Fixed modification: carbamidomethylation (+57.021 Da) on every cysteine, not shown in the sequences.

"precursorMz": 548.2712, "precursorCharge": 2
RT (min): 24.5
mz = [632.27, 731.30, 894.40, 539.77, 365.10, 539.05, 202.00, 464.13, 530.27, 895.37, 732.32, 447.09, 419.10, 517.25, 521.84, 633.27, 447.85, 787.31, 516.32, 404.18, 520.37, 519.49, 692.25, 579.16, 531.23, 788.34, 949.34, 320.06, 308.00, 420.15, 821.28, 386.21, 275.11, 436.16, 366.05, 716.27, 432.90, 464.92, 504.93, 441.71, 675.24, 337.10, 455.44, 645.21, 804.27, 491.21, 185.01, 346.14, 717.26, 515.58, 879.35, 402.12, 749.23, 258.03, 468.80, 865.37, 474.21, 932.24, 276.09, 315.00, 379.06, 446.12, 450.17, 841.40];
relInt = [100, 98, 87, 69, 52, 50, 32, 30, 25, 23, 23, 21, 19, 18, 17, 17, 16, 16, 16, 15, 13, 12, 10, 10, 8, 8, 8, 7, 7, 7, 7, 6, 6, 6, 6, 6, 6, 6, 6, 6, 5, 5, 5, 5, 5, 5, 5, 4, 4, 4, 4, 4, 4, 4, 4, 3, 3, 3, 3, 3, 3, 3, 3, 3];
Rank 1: SNYVDLEQK (firm, 99%)
Modifications: none | Chemical formula: C47H74N12O18 | Monoisotopic mass: 1094.5244 Da | Precursor error: +3.1 ppm | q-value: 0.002 | Precursor neutral mass: 1094.528 Da | Peptide ends: one end was not made by the enzyme
Ions assigned: 185.01 [b2-NH3], 202.00 [b2], 258.03 [y2-NH3], 275.11 [y2], 337.10 [a3], 365.10 [b3], 366.05 [b3 isotope], 386.21 [y3-H2O], 404.18 [y3], 436.16 [a4], 446.12 [b4-H2O], 447.09 [b4-NH3], 464.13 [b4], 517.25 [y4], 539.05 [parent-H2O 2+], 579.16 [b5], 632.27 [y5], 633.27 [y5 isotope], 675.24 [b6-NH3], 692.25 [b6], 731.30 [y6], 732.32 [y6 isotope], 804.27 [b7-NH3], 821.28 [b7], 894.40 [y7], 895.37 [y7 isotope], 932.24 [b8-NH3], 949.34 [b8]

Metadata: Sample details: run type: standard; material: synthetic tryptic peptide pool. The fragmentation method was CID, and the measurements were made on Orbitrap Fusion ETD. Fragments were measured at unit resolution, so match them within 0.5 m/z. The sample consists of synthetic peptides.